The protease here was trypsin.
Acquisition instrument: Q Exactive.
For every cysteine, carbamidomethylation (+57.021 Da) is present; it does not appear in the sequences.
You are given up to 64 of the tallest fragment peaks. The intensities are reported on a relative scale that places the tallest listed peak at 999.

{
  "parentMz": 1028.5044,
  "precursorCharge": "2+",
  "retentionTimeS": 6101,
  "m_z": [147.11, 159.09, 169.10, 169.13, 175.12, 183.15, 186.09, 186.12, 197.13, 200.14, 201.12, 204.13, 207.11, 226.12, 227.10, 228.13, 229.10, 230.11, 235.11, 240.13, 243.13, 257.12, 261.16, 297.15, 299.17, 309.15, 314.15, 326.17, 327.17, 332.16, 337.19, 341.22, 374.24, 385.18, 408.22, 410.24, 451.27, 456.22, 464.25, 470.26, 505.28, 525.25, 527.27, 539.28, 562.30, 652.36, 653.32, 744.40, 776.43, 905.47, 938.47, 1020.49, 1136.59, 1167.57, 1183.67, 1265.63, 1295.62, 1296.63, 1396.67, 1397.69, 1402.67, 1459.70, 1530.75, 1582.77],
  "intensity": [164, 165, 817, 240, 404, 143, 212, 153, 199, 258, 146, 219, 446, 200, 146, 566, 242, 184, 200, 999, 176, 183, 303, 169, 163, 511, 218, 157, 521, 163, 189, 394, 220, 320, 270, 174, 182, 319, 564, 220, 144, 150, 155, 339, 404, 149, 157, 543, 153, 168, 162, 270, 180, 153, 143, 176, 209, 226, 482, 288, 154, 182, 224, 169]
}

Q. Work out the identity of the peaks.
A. y1 147.11, a2 207.11, int(AAS) 230.11, b2 235.11, int(PAA) 240.13, y2 261.16, b3-H2O 314.15, int(PAAS) 327.17, b3 332.16, y3 374.24, b4-H2O 385.18, b5-H2O 456.22, y4 505.28, y5 562.30, y7 776.43, y8 905.47, y10 1167.57, y12 1295.62, y12 13C 1296.63, y13 1396.67, y15 1582.77

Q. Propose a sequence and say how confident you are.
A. {"SFPAASVTGAFDETLGMLNK": "near certain, 99%"}

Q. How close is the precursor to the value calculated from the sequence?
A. That is an error of -2.0 ppm, since the calculated m/z is 1028.5064.

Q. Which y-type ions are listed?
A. y1, y2, y3, y4, y5, y7, y8, y10, y12, y13 and y15.

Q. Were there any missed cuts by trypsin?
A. None.